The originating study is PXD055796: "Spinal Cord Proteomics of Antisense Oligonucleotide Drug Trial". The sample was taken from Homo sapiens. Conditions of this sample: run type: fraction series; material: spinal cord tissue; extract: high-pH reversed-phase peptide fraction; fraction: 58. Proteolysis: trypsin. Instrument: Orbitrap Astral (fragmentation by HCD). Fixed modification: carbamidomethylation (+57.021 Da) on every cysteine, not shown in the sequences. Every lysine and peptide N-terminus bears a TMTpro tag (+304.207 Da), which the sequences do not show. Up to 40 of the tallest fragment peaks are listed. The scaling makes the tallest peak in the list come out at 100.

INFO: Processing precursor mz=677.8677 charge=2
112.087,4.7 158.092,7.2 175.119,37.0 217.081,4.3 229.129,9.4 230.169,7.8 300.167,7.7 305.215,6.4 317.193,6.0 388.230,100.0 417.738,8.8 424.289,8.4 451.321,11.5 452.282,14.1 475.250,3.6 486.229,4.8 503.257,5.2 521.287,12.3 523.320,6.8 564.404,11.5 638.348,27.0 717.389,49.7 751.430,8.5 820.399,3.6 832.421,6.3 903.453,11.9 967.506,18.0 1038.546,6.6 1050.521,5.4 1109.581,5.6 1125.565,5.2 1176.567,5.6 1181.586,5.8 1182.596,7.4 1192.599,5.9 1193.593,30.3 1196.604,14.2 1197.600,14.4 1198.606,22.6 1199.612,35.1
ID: FADLTDAAAR
How sure: 99%
Elemental formula: C53[13C]7H96N14[15N]2O19
Calculated mass: 1353.7213 Da
Precursor mass error: -0.3 ppm
Explained intensity: 63%
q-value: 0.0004
Protein's organism: Homo sapiens
Observed mass: 1353.721 Da
Identified fragments: 175.119 y1; 317.193 y3; 388.230 y4; 503.257 y5; 717.389 y7; 832.421 y8; 903.453 y9; 452.282 b1; 523.320 b2; 638.348 b3; 751.430 b4; 967.506 b6; 1038.546 b7; 1109.581 b8; 158.092 y1-NH3; 229.129 y2-NH3; 300.167 y3-NH3; 486.229 y5-NH3; 424.289 a1; 217.081 int. TD; 112.087 R-NH3 immonium; 305.215 tag ion